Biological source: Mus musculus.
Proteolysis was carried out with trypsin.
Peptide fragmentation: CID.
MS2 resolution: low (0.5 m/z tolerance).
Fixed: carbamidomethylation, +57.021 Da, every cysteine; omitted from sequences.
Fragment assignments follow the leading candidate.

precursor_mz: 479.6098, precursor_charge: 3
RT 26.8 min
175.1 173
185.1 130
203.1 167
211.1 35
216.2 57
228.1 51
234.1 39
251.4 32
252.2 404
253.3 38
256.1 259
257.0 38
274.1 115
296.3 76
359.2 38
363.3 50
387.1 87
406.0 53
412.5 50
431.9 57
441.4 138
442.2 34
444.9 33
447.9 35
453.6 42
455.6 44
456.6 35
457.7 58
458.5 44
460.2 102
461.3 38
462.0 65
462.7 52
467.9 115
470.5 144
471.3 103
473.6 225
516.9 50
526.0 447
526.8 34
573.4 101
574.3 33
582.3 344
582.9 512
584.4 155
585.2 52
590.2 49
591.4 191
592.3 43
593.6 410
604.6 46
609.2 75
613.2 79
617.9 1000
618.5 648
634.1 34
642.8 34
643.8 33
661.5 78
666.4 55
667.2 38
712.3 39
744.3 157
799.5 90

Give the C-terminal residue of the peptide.
The residue is lysine (K).

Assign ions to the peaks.
y2 +VK[Label:13C(6)] = 252.2, y5 +PIE = 591.4, y7^2 +HK[Label:13C(6)] = 431.9, y9^2 +ST = 526.0, y10^2 +L = 582.3, y11^2 +A = 617.9, y12^2 +S = 661.5, y12^3 = 441.4, b2 +DS = 203.1, b3 +A = 274.1, b4 +L = 387.1, b7 +STH = 712.3, b11^2 = 593.6, b2-H2O = 185.1, b3-H2O = 256.1, b11-H2O^2 = 584.4, a2 = 175.1, y5-H2O or y10-H2O^2 = 573.4, y5 13C = 592.3

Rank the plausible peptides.
DSALSTHK[Label:13C(6)]PIEVK[Label:13C(6)] (99%)